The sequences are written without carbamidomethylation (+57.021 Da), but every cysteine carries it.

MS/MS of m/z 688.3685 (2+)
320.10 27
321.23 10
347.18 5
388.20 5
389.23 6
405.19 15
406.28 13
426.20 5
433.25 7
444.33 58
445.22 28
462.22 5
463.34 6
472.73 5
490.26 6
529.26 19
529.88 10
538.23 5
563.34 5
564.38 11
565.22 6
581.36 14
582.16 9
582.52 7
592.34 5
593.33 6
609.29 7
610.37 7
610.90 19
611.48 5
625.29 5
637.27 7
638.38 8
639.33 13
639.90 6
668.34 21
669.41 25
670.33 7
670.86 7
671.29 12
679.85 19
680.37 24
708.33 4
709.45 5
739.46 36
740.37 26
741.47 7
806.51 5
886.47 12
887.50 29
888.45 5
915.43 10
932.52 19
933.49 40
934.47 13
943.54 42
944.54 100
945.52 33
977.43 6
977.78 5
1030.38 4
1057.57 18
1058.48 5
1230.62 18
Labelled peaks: 347.18 -> y3+, 444.33 -> y4+, 581.36 -> y5+, 668.34 -> y6+, 739.46 -> y7+, 886.47 -> y8+, 943.54 -> y9+, 639.33 -> y12++, 320.10 -> b3+, 433.25 -> b4+, 490.26 -> b5+, 637.27 -> b6+, 708.33 -> b7+, 932.52 -> b9+, 563.34 -> y5-H2O+, 564.38 -> y5-NH3+, 405.19 -> a4+, 462.22 -> a5+
Sequence: VGYLGFASHPSLK
Confidence: firm
Elemental formula: C65H98N16O17
Calculated mass: 1374.7296 Da
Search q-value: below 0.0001
Neutral mass: 1374.722 Da

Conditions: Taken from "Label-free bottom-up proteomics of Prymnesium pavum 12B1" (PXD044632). This one is from Prymnesium parvum. The sample: strain: 12B1; material: lyophilized cell pellet; extract: tryptic peptides (urea/SDS lysate). The enzyme used for digestion was trypsin. Measured on Orbitrap Fusion (CID). Fragment masses are of low resolution, good to about 0.5 m/z.